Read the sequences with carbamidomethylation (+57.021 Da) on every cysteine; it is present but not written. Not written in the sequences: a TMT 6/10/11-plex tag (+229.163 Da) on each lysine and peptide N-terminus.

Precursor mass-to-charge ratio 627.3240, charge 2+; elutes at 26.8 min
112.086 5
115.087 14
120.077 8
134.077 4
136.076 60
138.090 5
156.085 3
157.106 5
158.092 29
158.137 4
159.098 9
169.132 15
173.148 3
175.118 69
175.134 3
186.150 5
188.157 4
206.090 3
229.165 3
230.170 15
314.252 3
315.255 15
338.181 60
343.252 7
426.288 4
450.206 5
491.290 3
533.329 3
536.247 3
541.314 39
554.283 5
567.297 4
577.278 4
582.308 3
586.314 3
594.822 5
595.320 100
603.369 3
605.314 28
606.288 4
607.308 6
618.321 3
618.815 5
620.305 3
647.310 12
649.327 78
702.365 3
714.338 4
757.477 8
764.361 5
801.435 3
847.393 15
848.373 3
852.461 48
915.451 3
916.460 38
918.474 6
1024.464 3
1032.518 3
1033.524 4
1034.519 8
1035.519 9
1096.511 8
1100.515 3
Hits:
1. IM(+15.99)DPVDYR | confident, 99%
Mods: oxidation on M2
Formula: C52[13C]4H89N12[15N]O17S
Monoisotopic mass: 1252.6325 Da
Matched intensity: 73%
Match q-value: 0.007
Measured neutral mass: 1252.633 Da
Fragment matches: 175.118 [y1], 338.181 [y2], 649.327 [y5], 343.252 [b1], 605.314 [b3], 702.365 [b4], 801.435 [b5], 916.460 [b6], 157.106 [y1-H2O], 158.092 [y1-NH3], 847.393 [y7-CH4SO], 426.288 [b2-CH4SO], 541.314 [b3-CH4SO], 852.461 [b6-CH4SO], 315.255 [a1], 595.320 [prec-CH4SO 2+], 618.321 [prec-H2O 2+], 112.086 [immonium R-NH3], 136.076 [immonium Y], 230.170 [intact tag]

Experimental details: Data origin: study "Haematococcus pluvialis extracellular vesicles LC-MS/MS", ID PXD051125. EVs isolated from culture medium; proteins extracted with an exosome protein kit, reduced with DTT, alkylated with iodoacetamide, trypsin digested, C18 desalted, TMT labelled, HPLC fractionated, LC-MS/MS, MaxQuant. Experimental condition: organism: Haematococcus pluvialis; material: extracellular vesicles from culture medium; treatment: high light (350 µmol/m2/s) and sodium acetate (45 mM) stress; extract: exosome protein extraction kit, tryptic peptides; method: TMT labelling, HPLC fractionation, LC-MS/MS. Peptides were produced with trypsin as the protease.